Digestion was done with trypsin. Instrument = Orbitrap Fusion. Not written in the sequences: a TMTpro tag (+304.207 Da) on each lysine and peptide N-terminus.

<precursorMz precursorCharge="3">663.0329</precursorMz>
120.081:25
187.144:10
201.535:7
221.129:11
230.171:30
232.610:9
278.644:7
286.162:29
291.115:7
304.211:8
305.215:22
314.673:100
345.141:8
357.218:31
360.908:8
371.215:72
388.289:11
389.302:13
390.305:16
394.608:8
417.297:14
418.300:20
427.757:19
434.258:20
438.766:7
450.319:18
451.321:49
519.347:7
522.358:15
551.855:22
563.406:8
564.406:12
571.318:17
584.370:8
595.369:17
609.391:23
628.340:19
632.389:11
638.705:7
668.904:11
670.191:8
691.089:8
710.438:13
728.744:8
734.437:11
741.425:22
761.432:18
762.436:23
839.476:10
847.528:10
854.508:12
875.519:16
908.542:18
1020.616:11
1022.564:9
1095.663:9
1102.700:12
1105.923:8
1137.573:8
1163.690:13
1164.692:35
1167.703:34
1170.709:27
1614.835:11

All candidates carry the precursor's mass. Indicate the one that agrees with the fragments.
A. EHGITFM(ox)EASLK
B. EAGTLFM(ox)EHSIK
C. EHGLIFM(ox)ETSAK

C, which is EHGLIFM(ox)ETSAK.

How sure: 99%
Peak identities: 314.67 b3++, 371.22 b4++, 451.32 y1, 286.16 b2++, 120.08 F immonium, 609.39 y3, 305.22 intact tag, 741.43 b4, 434.26 b1, 628.34 b3, 427.76 b5++, 571.32 b2, 522.36 y2, 710.44 y4, 854.51 b5, 839.48 y5